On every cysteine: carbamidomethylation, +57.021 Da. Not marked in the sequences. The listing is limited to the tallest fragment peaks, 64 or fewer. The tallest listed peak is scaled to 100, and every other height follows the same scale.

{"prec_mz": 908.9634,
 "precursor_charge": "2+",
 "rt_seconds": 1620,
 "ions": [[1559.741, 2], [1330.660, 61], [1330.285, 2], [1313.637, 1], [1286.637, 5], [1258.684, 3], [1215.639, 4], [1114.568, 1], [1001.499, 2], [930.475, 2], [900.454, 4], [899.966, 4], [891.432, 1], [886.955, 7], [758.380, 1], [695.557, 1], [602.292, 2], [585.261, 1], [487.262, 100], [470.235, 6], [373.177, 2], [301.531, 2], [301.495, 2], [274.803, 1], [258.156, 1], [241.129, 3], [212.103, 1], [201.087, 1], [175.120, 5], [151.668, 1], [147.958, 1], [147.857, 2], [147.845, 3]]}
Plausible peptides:
1. TRSQETLAATGVDPNTR	confident, 99%
Modified residues: none
Calculated monoisotopic mass: 1815.9075 Da
Mass error: +2.6 ppm
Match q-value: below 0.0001
Observed mass: 1815.912 Da
Fragment matches: 175.120 (y1); 487.262 (y4); 758.380 (y7); 930.475 (y9); 1001.499 (y10); 1114.568 (y11); 1559.741 (y15); 258.156 (b2); 602.292 (b5); 1215.639 (b12); 1330.660 (b13); 373.177 (y3-NH3); 470.235 (y4-NH3); 241.129 (b2-NH3); 585.261 (b5-NH3); 1313.637 (b13-NH3); 899.966 (precursor-H2O++); 900.454 (precursor-NH3++); 212.103 (internal PN)

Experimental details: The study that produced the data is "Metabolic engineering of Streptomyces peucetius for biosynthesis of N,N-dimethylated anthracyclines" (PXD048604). Material from Streptomyces peucetius subsp. caesius was analysed. Proteins were proteolysed with trypsin. Precursors were fragmented using HCD; instrument: Q Exactive HF.